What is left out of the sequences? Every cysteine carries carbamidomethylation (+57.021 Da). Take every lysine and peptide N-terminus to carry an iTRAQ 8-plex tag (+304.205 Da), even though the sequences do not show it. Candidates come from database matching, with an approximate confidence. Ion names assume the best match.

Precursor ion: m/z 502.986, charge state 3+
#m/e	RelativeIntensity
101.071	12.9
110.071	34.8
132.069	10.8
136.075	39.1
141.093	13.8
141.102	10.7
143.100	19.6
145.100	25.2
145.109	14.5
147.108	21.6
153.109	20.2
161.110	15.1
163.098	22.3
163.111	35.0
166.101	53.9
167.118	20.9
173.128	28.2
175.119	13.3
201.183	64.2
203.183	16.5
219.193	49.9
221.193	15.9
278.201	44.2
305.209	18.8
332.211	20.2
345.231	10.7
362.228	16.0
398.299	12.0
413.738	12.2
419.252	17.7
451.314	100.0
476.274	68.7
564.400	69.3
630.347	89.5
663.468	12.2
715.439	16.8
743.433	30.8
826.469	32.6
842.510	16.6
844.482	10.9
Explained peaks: 305.209 intact tag, 362.228 b1, 419.252 b2, 451.314 y1, 476.274 b3, 564.400 y2, 630.347 b5, 663.468 y3, 715.439 a6, 743.433 b6, 826.469 b7-H2O, 844.482 b7
Top candidate: GGGPGITVIK (99%)
Modifications: only the fixed ones | Chemical formula: C54[13C]14H119N17[15N]2O18 | Matched intensity: 42% | Cleavages seen: 8 of 9 | Source protein: RRM domain-containing protein (PCOR1329_LOCUS14452, A0ABN9QT83) | Precursor neutral mass: 1505.936 Da | Residues whose order the peaks leave open: P4-G5

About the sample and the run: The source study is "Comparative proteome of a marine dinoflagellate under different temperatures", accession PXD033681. The sample was sourced from Prorocentrum donghaiense. Recorded for this sample: material: cells; medium: K medium in filtered seawater (30 psu); itraq mix: 19, 22, 25 and 28 °C, two biological replicates each. The protease used was trypsin. Instrument: Q Exactive (fragmentation by HCD).